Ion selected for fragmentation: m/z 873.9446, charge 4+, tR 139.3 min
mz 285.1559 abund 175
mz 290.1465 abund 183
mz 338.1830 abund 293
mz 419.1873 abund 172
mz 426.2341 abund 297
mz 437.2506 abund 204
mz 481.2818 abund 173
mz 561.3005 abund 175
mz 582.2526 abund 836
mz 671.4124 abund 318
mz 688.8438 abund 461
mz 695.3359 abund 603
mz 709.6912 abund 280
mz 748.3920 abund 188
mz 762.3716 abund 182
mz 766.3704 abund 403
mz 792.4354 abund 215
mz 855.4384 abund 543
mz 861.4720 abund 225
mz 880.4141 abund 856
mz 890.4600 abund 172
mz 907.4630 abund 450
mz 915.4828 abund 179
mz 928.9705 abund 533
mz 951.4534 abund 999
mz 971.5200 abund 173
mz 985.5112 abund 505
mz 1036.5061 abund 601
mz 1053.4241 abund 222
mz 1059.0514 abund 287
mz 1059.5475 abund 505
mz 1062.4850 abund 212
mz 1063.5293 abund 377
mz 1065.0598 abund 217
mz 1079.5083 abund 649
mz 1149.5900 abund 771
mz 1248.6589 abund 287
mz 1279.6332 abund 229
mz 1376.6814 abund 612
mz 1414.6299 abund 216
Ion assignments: 290.1465 y2, 419.1873 y3, 426.2341 internal PSLQ, 582.2526 y4, 688.8438 y12^2+, 695.3359 y5, 748.3920 b6, 762.3716 y13^2+, 766.3704 y6, 855.4384 b14^2+, 861.4720 b7, 880.4141 y7, 928.9705 b15^2+, 951.4534 y8, 985.5112 b16^2+, 1059.0514 b17^2+, 1059.5475 b17^2+ isotope, 1062.4850 y9-NH3, 1079.5083 y9, 1279.6332 y11, 1376.6814 y12
Peptide call: KVYIEDLKEEFVTDFIFPSLQANAIYEDR (99%)
Molecular formula: C162H242N36O50; Calculated mass: 3491.7501 Da; Intensity explained: 63%; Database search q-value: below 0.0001; Protein match: Argininosuccinate synthase (NEMVEDRAFT_v1g173898, A7SSL8); Location: 61-89; Measured neutral mass: 3491.749 Da; Stretches of unproven order: K1-D6, K8-D14, S19-L20, D28-R29

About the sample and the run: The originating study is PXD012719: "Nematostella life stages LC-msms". Organism(s): Nematostella vectensis. Proteolytic enzyme: trypsin. Instrument used: Q Exactive. Fragmentation used: HCD.